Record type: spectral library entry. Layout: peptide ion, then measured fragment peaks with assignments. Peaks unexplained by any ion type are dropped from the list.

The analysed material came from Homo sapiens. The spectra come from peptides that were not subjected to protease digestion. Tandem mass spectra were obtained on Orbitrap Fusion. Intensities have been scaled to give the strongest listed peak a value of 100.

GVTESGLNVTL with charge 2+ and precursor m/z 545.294
86.0969 83 [imm(L/I)] / 129.1032 59 [a_2] / 132.1030 51 [y_1] / 143.1190 23 [internal GL-CO] /
157.0983 20 [b_2] / 171.1141 16 [internal GL] / 201.1250 12 [internal VT] / 215.1407 13 [y_2-H2O] /
231.0993 11 [internal TE] / 233.1515 86 [y_2] / 240.1360 11 [b_3-H2O] / 258.1470 13 [b_3] /
369.1799 13 [b_4-H2O] / 387.1912 10 [b_4] / 446.2652 22 [y_4] / 616.3740 10 [y_6] /
626.3196 16 [b_7-H2O] / 644.3306 29 [b_7] / 703.4041 24 [y_7] / 740.3641 16 [b_8-H2O] /
758.3735 25 [b_8] / 839.4320 17 [b_9-H2O] / 840.4203 25 [b_9-NH3] / 857.4429 78 [b_9] /
940.4801 14 [b_10-H2O] / 941.4714 10 [b_10-NH3] / 958.4922 100 [b_10]
Assignment confidence: 99%

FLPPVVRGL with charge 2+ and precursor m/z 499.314
86.0962 7 [imm(L/I)] / 120.0806 5 [imm(F)] / 132.1017 1 [y_1] / 169.1334 2 [internal PV-CO] /
197.1283 1 [internal PV] / 233.1646 5 [a_2] / 261.1599 4 [b_2] / 444.2933 3 [y_4] /
543.3616 4 [y_5] / 640.4144 30 [y_6] / 737.4662 100 [y_7] / 997.6152 8 [precursor]
Assignment confidence: 99%